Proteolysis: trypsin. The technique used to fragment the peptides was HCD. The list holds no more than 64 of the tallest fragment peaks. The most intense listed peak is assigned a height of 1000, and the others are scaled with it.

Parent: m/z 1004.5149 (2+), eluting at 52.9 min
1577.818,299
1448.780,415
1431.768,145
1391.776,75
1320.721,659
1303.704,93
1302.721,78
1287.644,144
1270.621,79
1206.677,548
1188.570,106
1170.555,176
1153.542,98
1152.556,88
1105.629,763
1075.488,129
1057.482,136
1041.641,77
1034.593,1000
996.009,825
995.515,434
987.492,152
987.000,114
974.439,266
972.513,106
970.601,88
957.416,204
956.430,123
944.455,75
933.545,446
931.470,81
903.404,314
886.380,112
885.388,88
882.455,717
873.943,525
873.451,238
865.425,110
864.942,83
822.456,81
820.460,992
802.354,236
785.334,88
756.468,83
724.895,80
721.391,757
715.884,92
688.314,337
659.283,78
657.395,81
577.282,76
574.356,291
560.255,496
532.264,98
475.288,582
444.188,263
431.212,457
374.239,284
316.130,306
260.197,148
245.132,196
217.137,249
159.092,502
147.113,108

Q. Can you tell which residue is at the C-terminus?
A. Lysine (K).

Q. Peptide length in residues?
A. The peptide is 17 residues long.

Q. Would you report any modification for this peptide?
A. Yes, list oxidation on M12.

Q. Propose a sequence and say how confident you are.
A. MIWEQNTATIVM[Oxidation]VTNLK (near certain, 99%)

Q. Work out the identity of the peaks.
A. 147.113 = y1 | 159.092 = immonium W | 217.137 = a2 | 245.132 = b2 | 260.197 = y2 | 316.130 = internal WE | 374.239 = y3 | 431.212 = b3 | 444.188 = internal WEQ | 475.288 = y4 | 560.255 = b4 | 574.356 = y5 | 657.395 = y6-CH4SO | 688.314 = b5 | 715.884 = y13-H2O 2+ | 721.391 = y6 | 724.895 = y13 2+ | 785.334 = b6-NH3 | 802.354 = b6 | 820.460 = y7 | 873.451 = y15-H2O 2+ | 873.943 = y15-NH3 2+ | 882.455 = y15 2+ | 885.388 = b7-H2O | 886.380 = b7-NH3 | 903.404 = b7 | 933.545 = y8 | 956.430 = b8-H2O | 957.416 = b8-NH3 | 972.513 = precursor-CH4SO 2+ | 974.439 = b8 | 995.515 = precursor-H2O 2+ | 996.009 = precursor-NH3 2+ | 1034.593 = y9 | 1057.482 = b9-H2O | 1075.488 = b9 | 1105.629 = y10 | 1170.555 = b10-H2O | 1188.570 = b10 | 1206.677 = y11 | 1270.621 = b11-NH3 | 1287.644 = b11 | 1302.721 = y12-H2O | 1303.704 = y12-NH3 | 1320.721 = y12 | 1448.780 = y13 | 1577.818 = y14

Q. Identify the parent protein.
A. Receptor-type tyrosine-protein phosphatase alpha (PTPRA, P18433), residues 327 to 343.

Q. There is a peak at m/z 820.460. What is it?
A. At m/z 820.460 the ion is y7, which denotes the last 7 residues (VMVTNLK), charge 1+.

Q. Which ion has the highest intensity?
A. The peak at m/z 1034.593 comes from y9, that is, the last 9 residues (TIVMVTNLK), charge 1+.